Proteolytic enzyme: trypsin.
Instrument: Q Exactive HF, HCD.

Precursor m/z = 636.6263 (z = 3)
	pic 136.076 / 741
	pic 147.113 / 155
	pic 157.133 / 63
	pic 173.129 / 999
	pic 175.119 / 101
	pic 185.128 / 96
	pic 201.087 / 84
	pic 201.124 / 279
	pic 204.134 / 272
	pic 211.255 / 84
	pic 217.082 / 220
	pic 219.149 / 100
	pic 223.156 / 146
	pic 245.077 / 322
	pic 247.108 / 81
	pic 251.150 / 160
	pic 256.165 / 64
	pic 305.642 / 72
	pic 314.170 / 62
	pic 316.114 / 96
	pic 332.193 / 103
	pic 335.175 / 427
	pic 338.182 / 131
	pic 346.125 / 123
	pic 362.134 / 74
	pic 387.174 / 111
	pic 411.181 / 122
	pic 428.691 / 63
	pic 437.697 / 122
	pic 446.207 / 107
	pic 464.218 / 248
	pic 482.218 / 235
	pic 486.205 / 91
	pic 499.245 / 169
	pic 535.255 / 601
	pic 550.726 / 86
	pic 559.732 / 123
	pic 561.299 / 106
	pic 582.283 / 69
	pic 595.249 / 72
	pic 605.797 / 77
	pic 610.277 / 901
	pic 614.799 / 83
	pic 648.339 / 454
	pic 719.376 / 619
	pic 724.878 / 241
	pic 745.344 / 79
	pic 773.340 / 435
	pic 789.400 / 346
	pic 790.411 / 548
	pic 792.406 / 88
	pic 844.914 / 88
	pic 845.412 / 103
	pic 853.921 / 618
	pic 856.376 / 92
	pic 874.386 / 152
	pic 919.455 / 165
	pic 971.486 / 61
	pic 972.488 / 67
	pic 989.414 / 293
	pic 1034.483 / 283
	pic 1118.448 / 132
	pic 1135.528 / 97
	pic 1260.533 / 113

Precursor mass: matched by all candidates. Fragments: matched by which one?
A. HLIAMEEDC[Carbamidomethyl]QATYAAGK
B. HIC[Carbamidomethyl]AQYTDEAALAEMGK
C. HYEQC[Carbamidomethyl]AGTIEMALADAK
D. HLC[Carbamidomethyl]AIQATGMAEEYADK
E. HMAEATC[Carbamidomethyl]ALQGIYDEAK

HIC[Carbamidomethyl]AQYTDEAALAEMGK, candidate B. Matched b and y ion counts: 3 for A, 25 for B, 3 for C, 4 for D and 1 for E.

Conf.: secure, 99%
Fragment ions:
  610.277 b5
  136.076 immonium Y
  719.376 y7
  535.255 y5
  790.411 y8
  648.339 y6
  773.340 b6
  335.175 y3
  245.077 internal-DE
  989.414 b8
  1034.483 y10
  204.134 y2
  464.218 y4
  482.218 b4
  217.082 internal-TD
  919.455 y9
  251.150 b2
  147.113 y1
  874.386 b7
  223.156 a2
  1118.448 b9
  346.125 internal-TDE
  559.732 b9²⁺
  411.181 b3
  437.697 b7²⁺
  1260.533 b11
  387.174 b6²⁺
  446.207 y4-H2O
  1135.528 y11
  316.114 internal-DEA
  185.128 internal-AL
  856.376 b7-H2O
  486.205 b8-H2O²⁺
  550.726 b9-H2O²⁺
  201.087 internal-EA
  745.344 a6
  595.249 b10²⁺
  305.642 b5²⁺
  582.283 a5
  256.165 internal-AAL
  157.133 internal-AL-CO
  428.691 b7-H2O²⁺
  314.170 internal-LAE